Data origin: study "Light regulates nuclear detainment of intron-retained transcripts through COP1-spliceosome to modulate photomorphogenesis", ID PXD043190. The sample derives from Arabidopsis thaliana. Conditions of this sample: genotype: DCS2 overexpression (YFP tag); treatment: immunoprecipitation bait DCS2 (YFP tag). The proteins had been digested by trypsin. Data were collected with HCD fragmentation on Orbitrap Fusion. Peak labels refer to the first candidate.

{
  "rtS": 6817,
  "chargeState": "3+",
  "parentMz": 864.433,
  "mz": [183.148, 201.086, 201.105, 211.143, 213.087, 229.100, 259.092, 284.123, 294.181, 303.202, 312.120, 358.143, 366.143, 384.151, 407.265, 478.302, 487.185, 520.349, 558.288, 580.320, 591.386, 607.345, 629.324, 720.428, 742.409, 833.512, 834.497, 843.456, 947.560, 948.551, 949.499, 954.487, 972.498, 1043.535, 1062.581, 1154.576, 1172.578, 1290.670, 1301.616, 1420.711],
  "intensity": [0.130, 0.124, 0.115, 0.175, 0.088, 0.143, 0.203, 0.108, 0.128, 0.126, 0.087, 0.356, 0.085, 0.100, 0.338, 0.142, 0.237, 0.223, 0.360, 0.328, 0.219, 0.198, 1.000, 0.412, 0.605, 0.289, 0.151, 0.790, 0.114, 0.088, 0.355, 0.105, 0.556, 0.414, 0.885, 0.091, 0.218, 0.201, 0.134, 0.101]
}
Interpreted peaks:
- 183.148: a2
- 201.086: internal AE
- 201.105: internal PM-CO
- 211.143: b2
- 213.087: internal DP
- 229.100: internal PM
- 259.092: internal EE
- 294.181: internal PPV
- 303.202: y3
- 358.143: internal PME
- 407.265: b4
- 478.302: internal PPVLA
- 487.185: internal PMEE
- 520.349: b5
- 558.288: y6
- 591.386: b6
- 607.345: internal PPVLAE
- 629.324: y7
- 720.428: b7
- 742.409: y8
- 833.512: b8
- 843.456: y9
- 947.560: b9
- 954.487: y10-H2O
- 972.498: y10
- 1043.535: y11
- 1062.581: b10
- 1154.576: y12-H2O
- 1172.578: y12
- 1290.670: b12
- 1301.616: y13
Putative IDs:
  IPPVLAELNDPMEEAETIAN[Ammonia-loss]ASGVK (70%)
Neutral mass: 2590.277 Da